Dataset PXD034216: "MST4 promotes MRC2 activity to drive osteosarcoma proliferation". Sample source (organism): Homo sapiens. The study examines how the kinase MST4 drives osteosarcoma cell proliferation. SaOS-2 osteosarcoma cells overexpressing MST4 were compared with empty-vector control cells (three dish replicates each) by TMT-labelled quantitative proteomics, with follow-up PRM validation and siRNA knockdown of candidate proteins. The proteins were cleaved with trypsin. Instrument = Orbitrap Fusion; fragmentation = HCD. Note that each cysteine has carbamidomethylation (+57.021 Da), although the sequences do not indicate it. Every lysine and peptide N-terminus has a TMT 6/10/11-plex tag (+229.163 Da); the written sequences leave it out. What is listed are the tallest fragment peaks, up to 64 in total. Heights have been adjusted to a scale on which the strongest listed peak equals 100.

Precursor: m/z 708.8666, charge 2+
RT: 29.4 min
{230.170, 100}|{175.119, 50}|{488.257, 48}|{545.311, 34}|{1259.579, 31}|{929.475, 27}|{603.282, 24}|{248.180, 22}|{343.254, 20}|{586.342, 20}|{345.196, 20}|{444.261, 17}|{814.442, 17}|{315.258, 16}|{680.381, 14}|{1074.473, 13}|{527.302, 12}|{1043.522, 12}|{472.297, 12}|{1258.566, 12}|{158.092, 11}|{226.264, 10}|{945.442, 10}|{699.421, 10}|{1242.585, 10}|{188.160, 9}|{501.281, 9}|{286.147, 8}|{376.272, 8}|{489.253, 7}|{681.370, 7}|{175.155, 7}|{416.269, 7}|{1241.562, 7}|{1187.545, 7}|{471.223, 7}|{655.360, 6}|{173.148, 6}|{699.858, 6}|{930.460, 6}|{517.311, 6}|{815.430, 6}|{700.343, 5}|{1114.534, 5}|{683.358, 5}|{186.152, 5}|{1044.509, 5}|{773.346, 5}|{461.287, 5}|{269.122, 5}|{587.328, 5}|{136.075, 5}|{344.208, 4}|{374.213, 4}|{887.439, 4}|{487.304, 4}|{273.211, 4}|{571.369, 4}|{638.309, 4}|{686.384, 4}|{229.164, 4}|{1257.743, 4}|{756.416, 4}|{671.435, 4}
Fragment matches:
- y1+, 175.119
- y3+, 374.213
- y4+, 488.257
- y5+, 603.282
- y8+, 945.442
- y9+, 1074.473
- b1+, 343.254
- b2+, 472.297
- b3+, 586.342
- b4+, 699.421
- b5+, 814.442
- b6+, 929.475
- b7+, 1043.522
- y1-NH3+, 158.092
- y2-NH3+, 286.147
- y4-NH3+, 471.223
- a1+, 315.258
- p-H2O++, 699.858
- p-NH3++, 700.343
- cleaved tag, 230.170
Candidate: IENLDDNAQR (confident)
Mods: only the fixed ones
Formula: C55[13C]4H98N17[15N]O22
Calculated monoisotopic mass: 1415.7208 Da
Error: -1.5 ppm
Bonds covered: 8 of 9
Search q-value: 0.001
Precursor neutral mass: 1415.719 Da
Peptide ends: one end was not made by the enzyme
Residues the ladder does not order: A8-Q9